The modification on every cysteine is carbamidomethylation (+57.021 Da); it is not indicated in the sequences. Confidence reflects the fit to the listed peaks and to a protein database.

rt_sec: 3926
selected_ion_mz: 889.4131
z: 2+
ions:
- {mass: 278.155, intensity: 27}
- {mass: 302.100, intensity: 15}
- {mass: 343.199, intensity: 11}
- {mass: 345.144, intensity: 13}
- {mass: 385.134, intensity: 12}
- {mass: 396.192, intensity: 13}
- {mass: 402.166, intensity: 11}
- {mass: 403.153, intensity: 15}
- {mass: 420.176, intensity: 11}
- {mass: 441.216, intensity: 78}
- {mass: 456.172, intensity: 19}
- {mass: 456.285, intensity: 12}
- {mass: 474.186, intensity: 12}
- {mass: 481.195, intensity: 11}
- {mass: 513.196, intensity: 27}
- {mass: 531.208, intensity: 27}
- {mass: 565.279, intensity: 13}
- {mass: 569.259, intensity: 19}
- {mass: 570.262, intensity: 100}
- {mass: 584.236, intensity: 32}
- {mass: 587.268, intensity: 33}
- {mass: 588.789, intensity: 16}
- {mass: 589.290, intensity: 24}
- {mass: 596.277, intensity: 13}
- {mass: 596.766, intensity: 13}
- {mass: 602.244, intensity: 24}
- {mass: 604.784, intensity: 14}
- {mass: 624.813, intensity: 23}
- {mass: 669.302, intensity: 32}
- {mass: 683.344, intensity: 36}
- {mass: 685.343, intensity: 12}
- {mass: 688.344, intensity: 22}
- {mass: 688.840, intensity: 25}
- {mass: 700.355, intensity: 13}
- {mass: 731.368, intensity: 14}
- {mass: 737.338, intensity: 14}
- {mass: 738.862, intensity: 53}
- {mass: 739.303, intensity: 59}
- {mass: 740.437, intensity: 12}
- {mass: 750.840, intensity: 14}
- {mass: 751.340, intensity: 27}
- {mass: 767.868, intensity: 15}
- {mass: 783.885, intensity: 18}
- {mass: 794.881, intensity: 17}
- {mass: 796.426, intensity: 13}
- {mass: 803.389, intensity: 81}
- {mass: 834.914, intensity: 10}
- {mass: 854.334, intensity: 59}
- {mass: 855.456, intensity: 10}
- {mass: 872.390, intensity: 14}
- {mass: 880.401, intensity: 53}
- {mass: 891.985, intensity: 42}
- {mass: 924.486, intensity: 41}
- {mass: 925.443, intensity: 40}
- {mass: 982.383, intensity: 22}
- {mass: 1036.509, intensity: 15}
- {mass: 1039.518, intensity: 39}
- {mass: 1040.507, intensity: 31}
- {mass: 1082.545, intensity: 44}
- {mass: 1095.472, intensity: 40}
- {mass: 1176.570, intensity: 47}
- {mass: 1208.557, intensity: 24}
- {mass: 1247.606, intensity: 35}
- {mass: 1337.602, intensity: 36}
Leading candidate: GDETQAHDQLLEYMK
How sure: very high
Elemental formula: C75H116N20O28S | Theoretical neutral mass: 1776.7989 Da | Error: +7.2 ppm | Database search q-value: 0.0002 | Precursor neutral mass: 1776.812 Da
What each peak is:
ion	m/z
y2	278.155
y3	441.216
y4	570.262
y5	683.344
y6	796.426
y7	924.486
y8	1039.518
y9	1176.570
y9++	588.789
y10	1247.606
y11++	688.344
y12++	738.862
y13++	803.389
b3	302.100
b4	403.153
b5	531.208
b6	602.244
b7	739.303
b8	854.334
b9	982.383
b10	1095.472
b11	1208.557
b11++	604.784
b12	1337.602
b12++	669.302
b13++	750.840
y13-NH3++	794.881
b4-H2O	385.134
b5-H2O	513.196
b6-H2O	584.236
b11-NH3++	596.277
precursor-H2O++	880.401
DETQ internal	474.186
y11++ M+1	688.840

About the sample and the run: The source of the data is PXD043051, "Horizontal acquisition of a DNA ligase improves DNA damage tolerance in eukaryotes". organism=Adineta vaga. Recorded for this sample: material: whole animal soluble protein extract. Digestion enzyme: trypsin. Spectrometer: timsTOF Pro.